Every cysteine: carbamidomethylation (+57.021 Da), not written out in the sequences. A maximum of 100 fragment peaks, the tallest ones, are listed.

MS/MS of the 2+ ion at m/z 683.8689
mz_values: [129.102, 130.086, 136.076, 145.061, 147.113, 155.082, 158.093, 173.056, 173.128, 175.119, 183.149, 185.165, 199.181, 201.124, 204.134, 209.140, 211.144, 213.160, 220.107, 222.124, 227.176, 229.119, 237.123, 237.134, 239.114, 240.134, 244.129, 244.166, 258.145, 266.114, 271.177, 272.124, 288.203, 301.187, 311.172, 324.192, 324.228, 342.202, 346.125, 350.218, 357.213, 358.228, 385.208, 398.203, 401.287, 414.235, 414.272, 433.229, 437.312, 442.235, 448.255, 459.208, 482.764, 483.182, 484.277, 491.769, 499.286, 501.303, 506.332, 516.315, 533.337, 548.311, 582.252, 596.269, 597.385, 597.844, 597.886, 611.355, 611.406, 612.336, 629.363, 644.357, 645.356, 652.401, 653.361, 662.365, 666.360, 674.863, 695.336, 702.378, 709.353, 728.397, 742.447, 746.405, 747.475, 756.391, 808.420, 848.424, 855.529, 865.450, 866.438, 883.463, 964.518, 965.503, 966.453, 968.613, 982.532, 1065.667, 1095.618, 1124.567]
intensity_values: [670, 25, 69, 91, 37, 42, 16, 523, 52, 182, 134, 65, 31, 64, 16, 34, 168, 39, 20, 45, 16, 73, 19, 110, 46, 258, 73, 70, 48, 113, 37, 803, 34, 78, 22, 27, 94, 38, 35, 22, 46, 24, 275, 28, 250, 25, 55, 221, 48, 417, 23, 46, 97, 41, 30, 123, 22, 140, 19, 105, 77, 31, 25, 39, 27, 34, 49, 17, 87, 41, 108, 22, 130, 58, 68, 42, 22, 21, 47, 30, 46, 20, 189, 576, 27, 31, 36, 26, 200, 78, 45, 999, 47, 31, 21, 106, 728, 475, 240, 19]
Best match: (+43.01)-EVIVHTEDIIR (confidence 0.99)
Chemical formula: C59H99N17O20 | Calculated mass: 1365.7252 Da | Bonds covered: 10 of 10 | Species: Homo sapiens
Annotation: 175.119 [y1] | 288.203 [y2] | 401.287 [y3] | 516.315 [y4] | 645.356 [y5] | 746.405 [y6] | 883.463 [y7] | 442.235 [y7²⁺] | 982.532 [y8] | 491.769 [y8²⁺] | 1095.618 [y9] | 548.311 [y9²⁺] | 597.844 [y10²⁺] | 173.056 [b1] | 272.124 [b2] | 385.208 [b3] | 484.277 [b4] | 311.172 [b5²⁺] | 966.453 [b8] | 158.093 [y1-NH3] | 271.177 [y2-NH3] | 499.286 [y4-NH3] | 728.397 [y6-H2O] | 865.450 [y7-H2O] | 866.438 [y7-NH3] | 433.229 [y7-H2O²⁺] | 964.518 [y8-H2O] | 965.503 [y8-NH3] | 482.764 [y8-H2O²⁺] | 145.061 [a1] | 244.129 [a2] | 357.213 [a3] | 674.863 [p-H2O²⁺] | 185.165 [int VI-CO] | 199.181 [int II-CO] | 201.124 [int DI-CO] | 209.140 [int VH-CO] | 213.160 [int VI] | 227.176 [int II] | 229.119 [int DI] | 237.134 [int VH] | 239.114 [int HT] | 342.202 [int DII] | 346.125 [int TED] | 350.218 [int IVH] | 459.208 [int TEDI] | 483.182 [int HTED]

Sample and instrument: Material from Homo sapiens was analysed. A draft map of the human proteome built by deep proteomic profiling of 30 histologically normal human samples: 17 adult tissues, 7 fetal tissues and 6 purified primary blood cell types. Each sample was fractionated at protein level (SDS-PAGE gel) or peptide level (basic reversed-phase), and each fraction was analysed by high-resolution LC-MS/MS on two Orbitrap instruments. Conditions of this sample: clinical group: histologically normal; time: adult; material: CD4+ T cells; extract: basic reversed-phase peptide fractionation; method: basic reversed-phase fractionation, LTQ Orbitrap Elite; fraction: 16. Proteins were cut into peptides with trypsin. Precursors were fragmented using HCD.